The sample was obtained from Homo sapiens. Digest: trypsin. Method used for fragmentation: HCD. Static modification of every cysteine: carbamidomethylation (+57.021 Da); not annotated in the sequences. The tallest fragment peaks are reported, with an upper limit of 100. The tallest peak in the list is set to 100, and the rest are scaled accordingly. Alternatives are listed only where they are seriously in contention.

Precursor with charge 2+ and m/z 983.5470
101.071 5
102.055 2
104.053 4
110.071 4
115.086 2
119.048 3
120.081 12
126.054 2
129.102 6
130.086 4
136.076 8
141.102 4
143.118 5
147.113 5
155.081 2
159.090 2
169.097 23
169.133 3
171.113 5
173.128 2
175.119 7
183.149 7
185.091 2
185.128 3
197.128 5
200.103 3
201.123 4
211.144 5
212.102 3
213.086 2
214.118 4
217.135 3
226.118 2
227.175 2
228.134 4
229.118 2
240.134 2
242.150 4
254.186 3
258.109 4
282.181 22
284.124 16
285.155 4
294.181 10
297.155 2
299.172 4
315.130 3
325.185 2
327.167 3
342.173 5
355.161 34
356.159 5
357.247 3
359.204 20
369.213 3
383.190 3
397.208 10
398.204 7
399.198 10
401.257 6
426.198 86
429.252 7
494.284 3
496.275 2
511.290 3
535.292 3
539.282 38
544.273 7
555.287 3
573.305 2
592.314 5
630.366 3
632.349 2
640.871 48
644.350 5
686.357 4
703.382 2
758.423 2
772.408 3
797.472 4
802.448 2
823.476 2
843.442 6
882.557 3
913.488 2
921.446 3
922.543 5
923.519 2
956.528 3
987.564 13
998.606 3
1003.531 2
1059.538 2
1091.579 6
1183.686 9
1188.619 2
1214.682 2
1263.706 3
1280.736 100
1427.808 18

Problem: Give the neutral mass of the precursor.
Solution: 1965.079 Da [(m/z − 1.00728) × 2].

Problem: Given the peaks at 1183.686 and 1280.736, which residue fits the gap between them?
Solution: The interval measures 97.050 and matches proline (P), residue mass 97.053.

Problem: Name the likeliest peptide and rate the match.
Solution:
  [Carbamyl]-VDPALFPPVPLFTAVPSR	confident

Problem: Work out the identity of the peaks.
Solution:
y12: 1280.736
b4: 426.198
y12²⁺: 640.871
b5: 539.282
b3: 355.161
internal-PA: 169.097
internal-PAL: 282.181
y3: 359.204
y13: 1427.808
internal-DPA: 284.124
y9: 987.564
immonium F: 120.081
internal-PPV: 294.181
internal-DPAL: 397.208
y11: 1183.686
internal-PALF: 429.252
internal-PL-CO: 183.149
y1: 175.119
a4: 398.204
internal-AV-CO: 143.118
y3-NH3: 342.173
internal-PL: 211.144
internal-AV: 171.113
internal-PV: 197.128
internal-PA-CO: 141.102
b2: 258.109
b6: 686.357
internal-PV-CO: 169.133
internal-TAVP: 369.213
y12-NH3: 1263.706
a5: 511.290
a3: 327.167
internal-AL: 185.128
y9²⁺: 494.284
a1: 115.086
internal-DP: 213.086
internal-PS: 185.091